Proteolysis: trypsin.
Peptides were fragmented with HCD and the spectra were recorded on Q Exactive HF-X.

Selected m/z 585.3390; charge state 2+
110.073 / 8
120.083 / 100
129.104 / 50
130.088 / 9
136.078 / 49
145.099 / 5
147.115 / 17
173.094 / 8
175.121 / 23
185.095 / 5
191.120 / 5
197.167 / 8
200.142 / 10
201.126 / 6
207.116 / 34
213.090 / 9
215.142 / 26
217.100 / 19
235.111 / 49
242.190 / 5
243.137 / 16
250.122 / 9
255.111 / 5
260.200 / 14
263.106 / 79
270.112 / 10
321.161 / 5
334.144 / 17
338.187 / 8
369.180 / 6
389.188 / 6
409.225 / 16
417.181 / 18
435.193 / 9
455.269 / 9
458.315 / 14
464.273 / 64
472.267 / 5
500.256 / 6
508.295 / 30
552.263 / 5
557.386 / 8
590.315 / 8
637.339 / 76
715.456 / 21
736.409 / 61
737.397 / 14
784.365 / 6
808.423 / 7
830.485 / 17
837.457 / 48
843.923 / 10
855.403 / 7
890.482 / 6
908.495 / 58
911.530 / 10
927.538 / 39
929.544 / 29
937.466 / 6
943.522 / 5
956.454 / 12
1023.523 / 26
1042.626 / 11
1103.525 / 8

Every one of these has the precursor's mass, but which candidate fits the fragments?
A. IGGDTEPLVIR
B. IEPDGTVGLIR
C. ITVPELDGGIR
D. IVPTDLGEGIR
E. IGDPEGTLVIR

The answer is B, IEPDGTVGLIR.

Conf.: almost certain, 99%
Marked peaks: 175.121 (y1), 458.315 (y4), 557.386 (y5), 715.456 (y7), 830.485 (y8), 927.538 (y9), 464.273 (y9(2+)), 243.137 (b2), 455.269 (y9-18(2+)), 215.142 (a2)
Probably mixed in: FDATVEVAYR, charge 2, m/z 585.80; its peaks: 263.106 (b2), 334.144 (b3), 338.187 (y2), 409.225 (y3), 435.193 (b4), 508.295 (y4), 637.339 (y5), 736.409 (y6), 837.457 (y7), 908.495 (y8), 1023.523 (y9)